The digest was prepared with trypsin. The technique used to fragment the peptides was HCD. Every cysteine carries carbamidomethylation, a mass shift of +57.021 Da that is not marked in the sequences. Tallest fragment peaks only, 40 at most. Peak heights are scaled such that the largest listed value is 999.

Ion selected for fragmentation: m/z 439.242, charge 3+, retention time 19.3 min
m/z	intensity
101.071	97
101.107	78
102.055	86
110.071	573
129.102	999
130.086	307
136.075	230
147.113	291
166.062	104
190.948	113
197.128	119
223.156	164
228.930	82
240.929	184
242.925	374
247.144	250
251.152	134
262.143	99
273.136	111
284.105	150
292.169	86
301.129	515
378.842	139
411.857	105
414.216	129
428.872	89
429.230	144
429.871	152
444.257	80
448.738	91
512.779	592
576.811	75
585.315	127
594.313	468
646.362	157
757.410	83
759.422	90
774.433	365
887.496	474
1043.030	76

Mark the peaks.
101.07 is imm. Q; 101.11 is a1; 102.06 is imm. E; 110.07 is imm. H; 129.10 is y1-H2O; 130.09 is y1-NH3; 136.08 is imm. Y; 147.11 is y1; 223.16 is internal-HL-CO; 251.15 is internal-HL; 262.14 is y2; 292.17 is b2; 414.22 is internal-YHL; 429.23 is b3; 444.26 is y7++; 512.78 is y8++; 576.81 is b9-NH3++; 585.32 is b9++; 594.31 is y9++; 646.36 is y5; 774.43 is y6; 887.50 is y7

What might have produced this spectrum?
1. KYHLQERVDK, probability 99%

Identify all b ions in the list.
b2, b3 and b9.